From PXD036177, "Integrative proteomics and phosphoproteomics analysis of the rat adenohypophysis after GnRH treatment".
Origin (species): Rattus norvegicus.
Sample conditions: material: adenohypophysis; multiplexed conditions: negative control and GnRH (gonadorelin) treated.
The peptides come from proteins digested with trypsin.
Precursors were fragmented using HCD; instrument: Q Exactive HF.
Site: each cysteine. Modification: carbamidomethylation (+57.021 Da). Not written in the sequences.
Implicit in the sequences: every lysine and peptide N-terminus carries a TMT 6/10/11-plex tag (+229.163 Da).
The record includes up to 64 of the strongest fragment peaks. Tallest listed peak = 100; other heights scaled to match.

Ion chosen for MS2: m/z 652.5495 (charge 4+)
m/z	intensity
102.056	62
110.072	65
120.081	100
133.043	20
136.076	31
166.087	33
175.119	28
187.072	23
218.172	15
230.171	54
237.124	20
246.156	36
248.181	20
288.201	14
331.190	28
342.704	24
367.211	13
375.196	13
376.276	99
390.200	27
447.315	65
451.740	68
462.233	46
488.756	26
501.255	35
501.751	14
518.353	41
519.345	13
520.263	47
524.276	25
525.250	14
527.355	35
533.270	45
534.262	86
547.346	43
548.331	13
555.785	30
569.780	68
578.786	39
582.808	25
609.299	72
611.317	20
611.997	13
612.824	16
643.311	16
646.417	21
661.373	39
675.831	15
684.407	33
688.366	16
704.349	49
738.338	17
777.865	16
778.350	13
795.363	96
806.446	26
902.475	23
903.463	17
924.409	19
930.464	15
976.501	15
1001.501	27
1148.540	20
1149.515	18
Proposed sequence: AFVHW(diox)YVGEGM(ox)EEGEFSEAR (strong)
Modifications: dioxidation on W5 and oxidation on M11
Molecular formula: C113[13C]4H164N27[15N]O38S
Mass error: +3.9 ppm
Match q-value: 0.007
Measured neutral mass: 2606.169 Da
Fragment assignments:
175.119 → y1
246.156 → y2
375.196 → y3
462.233 → y4
609.299 → y5
738.338 → y6
795.363 → y7
924.409 → y8
547.346 → b3
684.407 → b4
342.704 → b4^2
902.475 → b5
451.740 → b5^2
533.270 → b6^2
582.808 → b7^2
611.317 → b8^2
675.831 → b9^2
704.349 → b10^2
777.865 → b11^2
778.350 → y7-NH3
524.276 → b6-H2O^2
519.345 → a3
187.072 → internal-GE
102.056 → immonium E
110.072 → immonium H
120.081 → immonium F
136.076 → immonium Y
230.171 → intact tag